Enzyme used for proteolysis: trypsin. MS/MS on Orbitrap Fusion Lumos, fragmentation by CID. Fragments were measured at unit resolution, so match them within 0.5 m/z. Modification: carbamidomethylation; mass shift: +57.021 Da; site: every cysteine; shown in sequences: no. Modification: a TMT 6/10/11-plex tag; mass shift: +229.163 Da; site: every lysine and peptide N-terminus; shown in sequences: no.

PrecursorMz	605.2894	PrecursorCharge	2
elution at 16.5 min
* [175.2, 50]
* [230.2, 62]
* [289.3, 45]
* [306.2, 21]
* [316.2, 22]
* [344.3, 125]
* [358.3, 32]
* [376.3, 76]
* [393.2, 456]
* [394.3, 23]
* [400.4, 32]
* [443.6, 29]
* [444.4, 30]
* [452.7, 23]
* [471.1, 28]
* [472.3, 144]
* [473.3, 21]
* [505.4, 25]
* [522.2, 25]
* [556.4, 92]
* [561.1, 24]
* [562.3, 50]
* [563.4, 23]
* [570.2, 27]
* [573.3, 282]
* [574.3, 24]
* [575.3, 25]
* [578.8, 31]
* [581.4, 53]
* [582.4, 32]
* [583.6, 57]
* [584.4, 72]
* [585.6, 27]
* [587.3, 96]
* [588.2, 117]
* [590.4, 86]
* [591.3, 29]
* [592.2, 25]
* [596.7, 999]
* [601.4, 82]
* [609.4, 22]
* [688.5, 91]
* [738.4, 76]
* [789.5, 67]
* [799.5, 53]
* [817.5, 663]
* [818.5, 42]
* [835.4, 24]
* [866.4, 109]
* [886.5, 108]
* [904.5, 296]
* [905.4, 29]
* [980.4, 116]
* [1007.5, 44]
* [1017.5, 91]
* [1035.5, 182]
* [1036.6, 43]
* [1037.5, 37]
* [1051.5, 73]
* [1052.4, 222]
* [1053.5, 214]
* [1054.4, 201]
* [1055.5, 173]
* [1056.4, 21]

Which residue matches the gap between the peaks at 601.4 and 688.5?
Gap 87.1: serine (S), residue mass 87.0.

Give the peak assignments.
175.2  y1 +R
306.2  y2 +M
393.2  y3 +S
522.2  y4 +E
609.4  y5 +S
738.4  y6 +E
866.4  y7 +Q
344.3  b1 +N
472.3  b2 +Q
601.4  b3 +E
688.5  b4 +S
817.5  b5 +E
904.5  b6 +S
1035.5  b7 +M
289.3  y2-NH3
376.3  y3-NH3
584.4  b3-NH3
799.5  b5-H2O
886.5  b6-H2O
1017.5  b7-H2O
316.2  a1
444.4  a2
573.3  a3
789.5  a5
1007.5  a7
596.7  precursor-H2O(2+)
394.3  y3 isotope
473.3  b2 isotope
585.6  b3-NH3 isotope
818.5  b5 isotope
905.4  b6 isotope
1036.6  b7 isotope

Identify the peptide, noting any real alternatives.
NQESESMR
ID confidence: 0.99

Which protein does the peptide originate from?
Pre-mRNA cleavage complex 2 protein Pcf11 (PCF11, O94913), residues 386 to 393.

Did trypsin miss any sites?
Count: 0.

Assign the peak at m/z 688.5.
The ion b4 accounts for m/z 688.5: the first 4 residues (NQES), charge 1+.

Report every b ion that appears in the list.
b1, b2, b3, b4, b5, b6 and b7.